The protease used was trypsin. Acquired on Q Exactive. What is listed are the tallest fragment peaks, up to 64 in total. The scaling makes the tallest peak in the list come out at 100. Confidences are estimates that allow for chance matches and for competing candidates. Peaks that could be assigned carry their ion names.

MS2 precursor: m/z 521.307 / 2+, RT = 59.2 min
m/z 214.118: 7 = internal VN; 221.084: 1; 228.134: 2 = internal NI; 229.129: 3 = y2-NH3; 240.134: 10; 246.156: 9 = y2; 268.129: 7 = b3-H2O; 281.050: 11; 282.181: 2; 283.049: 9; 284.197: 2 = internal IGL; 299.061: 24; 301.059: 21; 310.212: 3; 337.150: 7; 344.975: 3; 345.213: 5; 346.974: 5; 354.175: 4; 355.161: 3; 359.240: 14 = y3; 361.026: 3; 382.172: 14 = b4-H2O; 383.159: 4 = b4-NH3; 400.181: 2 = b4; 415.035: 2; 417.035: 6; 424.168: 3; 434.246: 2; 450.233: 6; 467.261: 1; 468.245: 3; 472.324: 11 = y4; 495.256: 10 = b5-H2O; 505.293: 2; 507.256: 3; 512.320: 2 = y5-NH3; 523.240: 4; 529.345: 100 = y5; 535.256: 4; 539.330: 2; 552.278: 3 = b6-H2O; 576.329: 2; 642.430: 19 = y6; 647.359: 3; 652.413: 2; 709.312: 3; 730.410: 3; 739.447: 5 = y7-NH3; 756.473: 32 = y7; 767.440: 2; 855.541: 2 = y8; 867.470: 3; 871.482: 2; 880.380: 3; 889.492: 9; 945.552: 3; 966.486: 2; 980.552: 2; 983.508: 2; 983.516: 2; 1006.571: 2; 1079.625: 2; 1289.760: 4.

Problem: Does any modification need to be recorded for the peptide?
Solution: No, none.

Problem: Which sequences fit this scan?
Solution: EGVNIGLIAR
Confidence: secure, 99%

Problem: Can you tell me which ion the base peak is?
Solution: The peak at m/z 529.345 is the ion y5, which here means the last 5 residues (GLIAR), charge 1+.

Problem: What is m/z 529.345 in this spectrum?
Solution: Assignment for m/z 529.345: y5, i.e. the last 5 residues (GLIAR), charge 1+.

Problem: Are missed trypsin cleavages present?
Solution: Count: 0.

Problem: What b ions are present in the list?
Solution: b4.